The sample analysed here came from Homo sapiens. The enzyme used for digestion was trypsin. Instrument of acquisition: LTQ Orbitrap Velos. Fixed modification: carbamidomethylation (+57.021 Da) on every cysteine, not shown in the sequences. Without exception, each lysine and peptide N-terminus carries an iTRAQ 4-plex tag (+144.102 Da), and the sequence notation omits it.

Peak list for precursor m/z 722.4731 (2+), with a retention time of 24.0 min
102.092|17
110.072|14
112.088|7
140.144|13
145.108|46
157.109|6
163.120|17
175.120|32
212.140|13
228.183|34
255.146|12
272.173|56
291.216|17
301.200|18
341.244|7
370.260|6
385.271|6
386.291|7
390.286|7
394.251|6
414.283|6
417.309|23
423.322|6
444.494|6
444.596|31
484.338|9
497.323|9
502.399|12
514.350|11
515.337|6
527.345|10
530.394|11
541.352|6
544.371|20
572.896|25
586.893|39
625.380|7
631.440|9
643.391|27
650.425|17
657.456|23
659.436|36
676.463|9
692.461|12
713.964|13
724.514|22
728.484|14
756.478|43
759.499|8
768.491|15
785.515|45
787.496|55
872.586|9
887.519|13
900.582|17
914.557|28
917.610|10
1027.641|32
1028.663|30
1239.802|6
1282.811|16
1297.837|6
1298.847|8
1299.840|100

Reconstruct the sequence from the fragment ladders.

Precursor: m/z 722.4731; charge: 2+; neutral mass: 1442.932 Da.

y fragments, read from the C-terminus, starting with one water and one proton (19.018):
y1 175.120: +156.102 = R
y2 272.173: +97.053 = P
y3 544.371: +272.198 = K(+144.10)
y4 657.456: +113.085 = L/I
y5 785.515: +128.059 = Q
y6 914.557: +129.042 = E
y7 1027.641: +113.084 = L/I
Final y -> MH+: 416.30 = K(+144.10) with the terminal +144.10

From a start of one proton (1.007), the b ions read from the N-terminal end:
b1 417.309: +416.302 = K(+144.10) with the terminal +144.10
b2 530.394: +113.085 = L/I
b3 659.436: +129.042 = E
b4 787.496: +128.060 = Q
b5 900.582: +113.086 = L/I
The gap from the last b ion to the whole peptide (MH+, less water) is 525.35, which corresponds to an unassigned stretch

Peptide: KLEQLKPR | calculated mass: 1442.930 Da. These steps cannot tell L from I.

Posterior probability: 99%
Annotated peaks: 112.088 (immonium R-NH3) | 145.108 (tag ion) | 157.109 (y1-H2O) | 175.120 (y1) | 255.146 (y2-NH3) | 272.173 (y2) | 370.260 (int. KP) | 386.291 (int. LK) | 394.251 (b4^2) | 417.309 (b1) | 502.399 (a2) | 514.350 (int. QLK) | 527.345 (y3-NH3) | 530.394 (b2) | 544.371 (y3) | 586.893 (b6^2) | 631.440 (a3) | 643.391 (int. EQLK) | 657.456 (y4) | 659.436 (b3) | 713.964 (p-NH3^2) | 759.499 (a4) | 768.491 (y5-NH3) | 785.515 (y5) | 787.496 (b4) | 872.586 (a5) | 900.582 (b5) | 914.557 (y6) | 1027.641 (y7)